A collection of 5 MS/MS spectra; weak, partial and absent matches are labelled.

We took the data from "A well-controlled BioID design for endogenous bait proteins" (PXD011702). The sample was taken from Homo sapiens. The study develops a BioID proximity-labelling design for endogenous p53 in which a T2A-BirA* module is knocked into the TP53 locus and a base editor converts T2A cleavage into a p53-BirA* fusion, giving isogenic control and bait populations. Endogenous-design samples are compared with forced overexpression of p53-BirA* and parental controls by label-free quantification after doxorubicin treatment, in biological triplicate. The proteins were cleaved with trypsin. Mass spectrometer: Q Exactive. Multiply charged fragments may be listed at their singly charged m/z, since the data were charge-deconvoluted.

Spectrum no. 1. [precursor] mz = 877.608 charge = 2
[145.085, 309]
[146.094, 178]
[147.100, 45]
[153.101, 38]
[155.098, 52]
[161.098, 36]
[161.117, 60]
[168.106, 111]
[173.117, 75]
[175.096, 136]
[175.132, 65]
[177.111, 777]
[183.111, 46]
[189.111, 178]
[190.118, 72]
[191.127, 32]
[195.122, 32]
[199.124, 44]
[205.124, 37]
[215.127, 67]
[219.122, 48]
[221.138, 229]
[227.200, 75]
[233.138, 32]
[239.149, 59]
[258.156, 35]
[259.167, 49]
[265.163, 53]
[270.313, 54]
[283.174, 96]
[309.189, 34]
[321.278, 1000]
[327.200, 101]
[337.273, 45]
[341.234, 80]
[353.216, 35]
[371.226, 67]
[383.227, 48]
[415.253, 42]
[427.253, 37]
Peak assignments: none
Peptide: none found
Neutral mass: 1753.201 Da

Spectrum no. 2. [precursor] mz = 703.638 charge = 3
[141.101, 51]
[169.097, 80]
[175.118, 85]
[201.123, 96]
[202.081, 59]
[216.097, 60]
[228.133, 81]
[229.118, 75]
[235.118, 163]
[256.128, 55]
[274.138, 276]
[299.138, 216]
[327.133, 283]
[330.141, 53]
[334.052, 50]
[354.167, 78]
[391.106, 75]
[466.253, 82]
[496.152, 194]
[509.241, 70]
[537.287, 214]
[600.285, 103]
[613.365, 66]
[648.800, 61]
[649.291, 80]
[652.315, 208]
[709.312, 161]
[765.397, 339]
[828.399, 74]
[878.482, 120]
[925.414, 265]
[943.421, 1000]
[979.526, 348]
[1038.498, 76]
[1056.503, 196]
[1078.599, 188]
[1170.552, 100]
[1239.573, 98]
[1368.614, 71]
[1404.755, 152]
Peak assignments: none
Peptide: not identified
Neutral mass: 2107.892 Da

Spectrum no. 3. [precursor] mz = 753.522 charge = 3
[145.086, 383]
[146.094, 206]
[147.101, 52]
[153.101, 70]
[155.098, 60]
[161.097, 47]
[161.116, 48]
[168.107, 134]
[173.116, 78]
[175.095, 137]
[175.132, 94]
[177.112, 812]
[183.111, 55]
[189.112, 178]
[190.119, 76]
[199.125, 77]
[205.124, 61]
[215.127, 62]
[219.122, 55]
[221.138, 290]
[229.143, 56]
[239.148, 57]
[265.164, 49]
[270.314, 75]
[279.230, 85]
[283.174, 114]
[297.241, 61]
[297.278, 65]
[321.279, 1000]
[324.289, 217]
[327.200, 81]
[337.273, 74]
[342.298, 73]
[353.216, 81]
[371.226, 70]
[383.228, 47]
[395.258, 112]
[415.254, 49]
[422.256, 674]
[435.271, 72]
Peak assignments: none
Peptide: unknown
Neutral mass: 2257.544 Da

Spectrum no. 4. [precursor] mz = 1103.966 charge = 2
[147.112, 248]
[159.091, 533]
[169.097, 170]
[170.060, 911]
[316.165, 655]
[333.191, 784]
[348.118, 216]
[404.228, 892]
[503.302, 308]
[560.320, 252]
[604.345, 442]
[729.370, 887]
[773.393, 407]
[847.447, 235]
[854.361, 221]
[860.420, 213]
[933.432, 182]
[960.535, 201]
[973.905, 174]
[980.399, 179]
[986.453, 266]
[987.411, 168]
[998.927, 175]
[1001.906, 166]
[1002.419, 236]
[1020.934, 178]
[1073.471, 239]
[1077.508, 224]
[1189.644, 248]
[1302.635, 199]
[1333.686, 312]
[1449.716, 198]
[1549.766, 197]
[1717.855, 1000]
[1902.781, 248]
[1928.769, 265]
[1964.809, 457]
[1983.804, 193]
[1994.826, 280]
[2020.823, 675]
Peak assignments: none
Peptide: no peptide assigned
Neutral mass: 2205.917 Da

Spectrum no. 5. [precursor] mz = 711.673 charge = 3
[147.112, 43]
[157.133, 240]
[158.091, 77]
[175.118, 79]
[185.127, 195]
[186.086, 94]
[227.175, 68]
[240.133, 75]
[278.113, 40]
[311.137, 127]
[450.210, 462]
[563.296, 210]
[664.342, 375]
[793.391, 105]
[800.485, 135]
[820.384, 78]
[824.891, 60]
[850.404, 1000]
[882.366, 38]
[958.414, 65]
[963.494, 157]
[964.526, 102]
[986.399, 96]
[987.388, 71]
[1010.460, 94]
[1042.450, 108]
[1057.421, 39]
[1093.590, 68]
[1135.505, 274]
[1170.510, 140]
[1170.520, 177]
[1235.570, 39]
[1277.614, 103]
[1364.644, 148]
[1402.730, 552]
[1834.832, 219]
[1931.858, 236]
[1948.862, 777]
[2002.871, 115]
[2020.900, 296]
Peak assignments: none
Peptide: no peptide assigned
Neutral mass: 2131.997 Da